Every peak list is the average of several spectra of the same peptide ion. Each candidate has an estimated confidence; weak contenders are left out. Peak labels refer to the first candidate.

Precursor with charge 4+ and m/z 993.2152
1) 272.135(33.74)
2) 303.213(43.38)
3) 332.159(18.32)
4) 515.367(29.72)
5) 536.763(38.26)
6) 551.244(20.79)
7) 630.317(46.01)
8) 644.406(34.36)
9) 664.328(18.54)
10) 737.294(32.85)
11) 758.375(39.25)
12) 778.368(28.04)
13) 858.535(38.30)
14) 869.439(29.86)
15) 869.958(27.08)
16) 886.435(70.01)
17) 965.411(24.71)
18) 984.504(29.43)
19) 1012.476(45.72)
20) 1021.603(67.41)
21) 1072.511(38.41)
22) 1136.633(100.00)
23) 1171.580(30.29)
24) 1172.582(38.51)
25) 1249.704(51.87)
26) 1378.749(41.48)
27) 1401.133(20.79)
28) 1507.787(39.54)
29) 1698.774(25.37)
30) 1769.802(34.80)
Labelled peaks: b2 272.135; b9(2+) 536.763; y5 551.244; b6 630.317; y6 664.328; b7 758.375; y7 778.368; b8 886.435; y9 1012.476; b9 1072.511; b10 1171.580; b10+i 1172.582; y15 1698.774; y16 1769.802
Best hit: RN(+0.98)GTTVQQWVSQAGAQDC(+57.02)VLALENESNPHNLGGMMR
Confidence: fairly confident, 90%
Alternatives: none
Modifications: deamidation on N2 and carbamidomethylation on C18; Calculated monoisotopic mass: 3968.8316 Da; Explained intensity: 45%; From protein: Uncharacterized tRNA/rRNA methyltransferase YfiF (yfiF, P0AGJ5); Protein's organism: Escherichia coli

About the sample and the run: The origin of the sample is Escherichia coli. Fragmentation = HCD.